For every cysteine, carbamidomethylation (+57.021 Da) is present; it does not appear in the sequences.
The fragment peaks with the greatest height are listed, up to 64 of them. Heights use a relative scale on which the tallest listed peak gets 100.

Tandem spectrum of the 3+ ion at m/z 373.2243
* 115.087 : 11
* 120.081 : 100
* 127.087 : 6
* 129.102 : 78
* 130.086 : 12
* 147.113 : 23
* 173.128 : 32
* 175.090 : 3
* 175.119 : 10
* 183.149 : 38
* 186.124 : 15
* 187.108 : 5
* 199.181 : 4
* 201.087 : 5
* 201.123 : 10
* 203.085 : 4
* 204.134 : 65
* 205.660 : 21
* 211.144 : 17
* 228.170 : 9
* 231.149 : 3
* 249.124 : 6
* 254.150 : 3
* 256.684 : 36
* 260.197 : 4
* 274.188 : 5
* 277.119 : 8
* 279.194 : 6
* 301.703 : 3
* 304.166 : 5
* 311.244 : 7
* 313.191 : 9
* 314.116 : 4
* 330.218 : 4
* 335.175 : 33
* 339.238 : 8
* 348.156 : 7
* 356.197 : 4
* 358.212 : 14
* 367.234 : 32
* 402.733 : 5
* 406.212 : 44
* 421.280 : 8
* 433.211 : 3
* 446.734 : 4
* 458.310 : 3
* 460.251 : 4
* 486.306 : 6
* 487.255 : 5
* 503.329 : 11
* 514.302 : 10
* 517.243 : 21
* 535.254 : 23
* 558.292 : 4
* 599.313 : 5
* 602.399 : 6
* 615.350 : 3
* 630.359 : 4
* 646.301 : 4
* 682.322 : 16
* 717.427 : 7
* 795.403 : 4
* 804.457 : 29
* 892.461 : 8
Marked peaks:
175.119 y1 +R
503.329 y4 +SIK
602.399 y5 +V
301.703 y5++
717.427 y6 +D
804.457 y7 +S
402.733 y7++
201.123 b2 +IS
486.306 y4-NH3
173.128 a2
First choice: ISLSDVSIKR (confidence 90%)
Mods: none | Precursor error: +0.7 ppm | Backbone bonds with an ion: 6 of 9 | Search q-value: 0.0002
Probably co-isolated: VKPIFEAMGK/3 at m/z 373.88, with y1 147.113, y2 204.134, b2 228.170, y3 335.175, y4 406.212, y5 535.254, y6 682.322, y7 795.403, y8 892.461

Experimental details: The peptides result from digestion with trypsin. These are HCD spectra acquired on Orbitrap Exploris 480.